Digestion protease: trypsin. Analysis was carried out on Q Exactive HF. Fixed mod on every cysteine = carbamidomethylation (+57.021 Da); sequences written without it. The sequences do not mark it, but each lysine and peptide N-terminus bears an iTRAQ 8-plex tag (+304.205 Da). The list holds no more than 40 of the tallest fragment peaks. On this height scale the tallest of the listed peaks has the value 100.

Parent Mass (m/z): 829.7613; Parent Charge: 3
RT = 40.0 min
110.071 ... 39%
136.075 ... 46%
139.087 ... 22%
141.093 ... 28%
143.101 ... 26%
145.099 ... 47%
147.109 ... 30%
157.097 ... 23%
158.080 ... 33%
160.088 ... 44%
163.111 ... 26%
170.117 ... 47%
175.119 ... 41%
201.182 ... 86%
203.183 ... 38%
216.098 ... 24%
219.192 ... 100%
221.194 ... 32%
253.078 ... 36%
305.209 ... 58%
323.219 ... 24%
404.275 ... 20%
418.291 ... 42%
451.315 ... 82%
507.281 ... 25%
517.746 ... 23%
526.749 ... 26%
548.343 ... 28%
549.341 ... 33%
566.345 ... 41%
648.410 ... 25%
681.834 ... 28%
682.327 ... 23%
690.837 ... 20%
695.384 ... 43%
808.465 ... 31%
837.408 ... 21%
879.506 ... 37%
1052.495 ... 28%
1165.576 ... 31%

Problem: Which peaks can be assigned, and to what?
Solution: 451.315 (y1), 566.345 (y2), 695.384 (y3), 808.465 (y4), 879.506 (y5), 507.281 (b1), 837.408 (b4), 1052.495 (b6), 1165.576 (b7), 548.343 (y2-H2O)

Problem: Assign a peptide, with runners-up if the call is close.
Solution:
* W(ox)NTDNTLNTEVAIEDK (0.90)

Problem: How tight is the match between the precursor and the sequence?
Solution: Expected m/z 829.7656; deviation -5.2 ppm.